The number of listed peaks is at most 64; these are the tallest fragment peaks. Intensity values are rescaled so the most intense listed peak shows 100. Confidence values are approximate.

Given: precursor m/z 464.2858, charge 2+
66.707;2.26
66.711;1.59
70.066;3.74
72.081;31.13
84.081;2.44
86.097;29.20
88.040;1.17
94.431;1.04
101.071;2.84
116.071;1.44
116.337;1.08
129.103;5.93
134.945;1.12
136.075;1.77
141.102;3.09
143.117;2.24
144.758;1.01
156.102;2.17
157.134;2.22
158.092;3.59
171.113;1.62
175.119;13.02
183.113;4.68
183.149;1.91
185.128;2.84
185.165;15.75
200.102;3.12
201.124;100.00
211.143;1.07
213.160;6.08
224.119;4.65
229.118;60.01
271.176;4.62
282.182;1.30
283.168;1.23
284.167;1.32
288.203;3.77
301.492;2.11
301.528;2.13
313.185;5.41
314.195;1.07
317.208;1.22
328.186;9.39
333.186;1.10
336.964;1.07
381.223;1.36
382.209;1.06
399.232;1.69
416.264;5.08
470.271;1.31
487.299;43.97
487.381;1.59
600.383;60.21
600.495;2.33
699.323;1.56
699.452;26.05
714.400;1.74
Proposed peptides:
1) DLVIAQLR | very strong, 99%
Modifications: none | Theoretical neutral mass: 926.5549 Da | Cleavages seen: 6 of 7 | Protein: Pyruvate carboxylase (OGH68_01335, A0ABY6HZW2) | Protein positions: 307-314 | Neutral mass: 926.557 Da | Stretches of unproven order: D1-L2
Explained peaks: 72.081 is V immonium, 86.097 is L/I immonium, 88.040 is a1, 101.071 is Q immonium, 157.134 is int(IA-CO), 158.092 is y1-NH3, 175.119 is y1, 185.128 is int(IA), 185.165 is int(LV-CO), 200.102 is int(AQ), 201.124 is a2, 213.160 is int(LV), 229.118 is b2, 271.176 is y2-NH3, 288.203 is y2, 313.185 is int(IAQ), 328.186 is b3, 399.232 is y3-NH3, 416.264 is y3, 470.271 is y4-NH3, 487.299 is y4, 600.383 is y5, 699.452 is y6

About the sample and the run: Species sampled: Streptomyces peucetius subsp. caesius. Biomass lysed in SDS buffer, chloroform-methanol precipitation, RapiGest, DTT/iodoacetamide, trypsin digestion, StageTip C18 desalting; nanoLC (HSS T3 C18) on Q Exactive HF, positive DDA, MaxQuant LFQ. The digestion used trypsin. Recorded with HCD fragmentation (instrument: Q Exactive HF).